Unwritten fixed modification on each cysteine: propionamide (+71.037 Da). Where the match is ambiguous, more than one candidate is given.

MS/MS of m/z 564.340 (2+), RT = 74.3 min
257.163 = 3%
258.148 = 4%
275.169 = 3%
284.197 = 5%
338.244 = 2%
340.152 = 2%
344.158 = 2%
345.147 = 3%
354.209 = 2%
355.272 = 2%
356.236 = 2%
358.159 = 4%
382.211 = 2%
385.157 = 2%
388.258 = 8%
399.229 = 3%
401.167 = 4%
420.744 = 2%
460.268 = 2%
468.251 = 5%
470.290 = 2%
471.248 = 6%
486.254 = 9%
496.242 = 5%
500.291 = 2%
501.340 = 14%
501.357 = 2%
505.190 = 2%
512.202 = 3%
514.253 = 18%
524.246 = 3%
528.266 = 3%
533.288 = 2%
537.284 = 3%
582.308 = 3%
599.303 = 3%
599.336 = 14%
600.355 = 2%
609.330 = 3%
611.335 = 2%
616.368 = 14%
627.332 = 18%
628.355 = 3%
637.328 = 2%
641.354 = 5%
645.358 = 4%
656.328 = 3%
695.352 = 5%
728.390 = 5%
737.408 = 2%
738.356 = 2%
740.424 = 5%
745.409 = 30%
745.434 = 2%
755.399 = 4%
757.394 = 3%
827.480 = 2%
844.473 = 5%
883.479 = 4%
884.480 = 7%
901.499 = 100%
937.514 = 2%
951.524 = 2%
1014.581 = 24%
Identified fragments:
275.169: y2
388.258: y3
501.340: y4
616.368: y5
745.409: y6
844.473: y7
901.499: y8
1014.581: y9
284.197: b3
627.332: b6
740.424: b7
257.163: y2-H2O
258.148: y2-NH3
599.336: y5-NH3
728.390: y6-NH3
883.479: y8-H2O
884.480: y8-NH3
609.330: b6-H2O
340.152: internal-EDL-H2O
358.159: internal-EDL
401.167: internal-GVED
471.248: internal-EDLL
Potential peptides:
#1 LLGVEDLLQK - secure
Chemical formula: C51H90N12O16
Explained intensity: 68%
Bond coverage: 8 of 9
Source protein: Spectrin beta chain, non-erythrocytic 1 (SPTBN1, Q01082)
Protein positions: 560-569
Observed mass: 1126.665 Da
Residues whose order the peaks leave open: Q9-K10

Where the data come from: The sample was prepared from Homo sapiens. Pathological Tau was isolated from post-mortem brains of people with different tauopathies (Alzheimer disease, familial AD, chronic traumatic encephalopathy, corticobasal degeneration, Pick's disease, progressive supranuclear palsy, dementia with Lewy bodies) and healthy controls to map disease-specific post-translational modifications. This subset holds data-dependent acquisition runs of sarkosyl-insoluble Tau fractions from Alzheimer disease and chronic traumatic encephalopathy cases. Sample details: material: cerebral cortex; clinical group: Alzheimer disease; extract: sarkosyl-insoluble fraction. The enzyme used for digestion was trypsin. Spectra were acquired on timsTOF Pro.